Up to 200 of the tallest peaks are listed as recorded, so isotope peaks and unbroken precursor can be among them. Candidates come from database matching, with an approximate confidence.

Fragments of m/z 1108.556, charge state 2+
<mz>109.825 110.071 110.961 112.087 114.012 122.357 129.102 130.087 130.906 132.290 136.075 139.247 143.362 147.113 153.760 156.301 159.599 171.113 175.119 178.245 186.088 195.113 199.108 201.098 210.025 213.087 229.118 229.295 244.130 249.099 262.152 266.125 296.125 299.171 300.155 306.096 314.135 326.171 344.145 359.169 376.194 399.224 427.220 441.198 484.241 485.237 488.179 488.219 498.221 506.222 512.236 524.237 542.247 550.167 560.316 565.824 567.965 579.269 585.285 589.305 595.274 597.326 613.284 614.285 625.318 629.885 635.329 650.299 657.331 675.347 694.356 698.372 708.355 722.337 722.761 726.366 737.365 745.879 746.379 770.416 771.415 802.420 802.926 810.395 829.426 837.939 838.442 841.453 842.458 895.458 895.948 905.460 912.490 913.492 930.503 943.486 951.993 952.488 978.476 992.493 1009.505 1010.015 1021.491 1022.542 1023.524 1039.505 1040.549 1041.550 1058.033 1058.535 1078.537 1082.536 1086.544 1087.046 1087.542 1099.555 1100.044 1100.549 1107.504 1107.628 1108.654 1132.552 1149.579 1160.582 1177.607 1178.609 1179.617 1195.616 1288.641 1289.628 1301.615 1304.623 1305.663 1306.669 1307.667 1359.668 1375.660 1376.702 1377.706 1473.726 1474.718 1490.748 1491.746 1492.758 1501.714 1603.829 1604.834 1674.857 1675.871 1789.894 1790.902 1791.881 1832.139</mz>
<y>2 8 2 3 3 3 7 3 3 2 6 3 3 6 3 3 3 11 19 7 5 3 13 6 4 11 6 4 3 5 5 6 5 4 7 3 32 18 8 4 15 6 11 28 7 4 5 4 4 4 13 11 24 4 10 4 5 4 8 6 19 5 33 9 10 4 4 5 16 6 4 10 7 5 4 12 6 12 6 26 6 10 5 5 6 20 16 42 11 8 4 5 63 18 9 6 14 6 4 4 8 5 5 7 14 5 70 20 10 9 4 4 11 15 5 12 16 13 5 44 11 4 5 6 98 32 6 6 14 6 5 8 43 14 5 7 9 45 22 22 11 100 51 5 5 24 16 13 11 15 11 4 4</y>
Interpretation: TPDLDAINAQHQAALD[Dehydrated]ALNSR, probability 0.90
Elemental formula: C93H150N30O33
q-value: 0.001
Fragment annotation:
- immonium H, 110.071
- immonium R-NH3, 112.087
- a_2, 171.113
- y_1, 175.119
- int NA, 186.088
- b_2, 199.108
- int PD, 213.087
- int DL, 229.118
- y_2, 262.152
- int QH, 266.125
- b_3-H2O, 296.125
- int AIN, 299.171
- int LDA, 300.155
- b_3, 314.135
- int PDL, 326.171
- int DLD, 344.145
- y_3-NH3, 359.169
- y_3, 376.194
- a_4, 399.224
- b_4, 427.220
- int PDLD, 441.198
- int PDLDA, 512.236
- b_5-H2O, 524.237
- b_5, 542.247
- y_5, 560.316
- a_6, 585.285
- y_11++, 589.305
- b_6-H2O, 595.274
- b_6, 613.284
- b_6 iso1, 614.285
- int PDLDAI, 625.318
- y_6, 657.331
- a_7, 698.372
- b_7-H2O, 708.355
- b_7, 726.366
- y_14-NH3++, 737.365
- y_14++, 745.879
- y_14++ iso1, 746.379
- y_7, 770.416
- y_7 iso1, 771.415
- y_15++, 802.420
- y_15++ iso1, 802.926
- y_16-NH3++, 829.426
- y_16++, 837.939
- y_16++ iso1, 838.442
- y_8, 841.453
- y_8 iso1, 842.458
- y_17++, 895.458
- y_9, 912.490
- y_9 iso1, 913.492
- y_18-NH3++, 943.486
- y_18++, 951.993
- y_18++ iso1, 952.488
- y_19++, 1009.505
- y_19++ iso1, 1010.015
- b_20++, 1021.491
- y_10-H2O, 1022.542
- y_10-NH3, 1023.524
- b_10, 1039.505
- y_10, 1040.549
- y_10 iso1, 1041.550
- y_20++, 1058.033
- y_20++ iso1, 1058.535
- precursor-H2O++, 1099.555
- precursor-NH3++, 1100.044
- precursor-NH3++ iso1, 1100.549
- y_11-NH3, 1160.582
- y_11, 1177.607
- y_11 iso1, 1178.609
- y_11 iso2, 1179.617
- y_12-NH3, 1288.641
- b_12, 1304.623
- y_12, 1305.663
- y_12 iso1, 1306.669
- y_12 iso2, 1307.667
- y_13-NH3, 1359.668
- b_13, 1375.660
- y_13, 1376.702
- y_13 iso1, 1377.706
- y_14-NH3, 1473.726
- y_14-NH3 iso1, 1474.718
- y_14, 1490.748
- y_14 iso1, 1491.746
- y_14 iso2, 1492.758
- y_15, 1603.829
- y_15 iso1, 1604.834
- y_16, 1674.857
- y_16 iso1, 1675.871
- y_17, 1789.894
- y_17 iso1, 1790.902

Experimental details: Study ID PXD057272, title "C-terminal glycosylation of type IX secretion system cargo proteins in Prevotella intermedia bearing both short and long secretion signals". Species sampled: Prevotella intermedia ATCC 25611 = DSM 20706. Conditions of this sample: strain: ATCC 25611; medium: brain-heart infusion and tryptic soy broth with hemin, vitamin K and cysteine; time: 24 h growth. The digest was prepared with trypsin. Acquisition instrument: Orbitrap Fusion Lumos.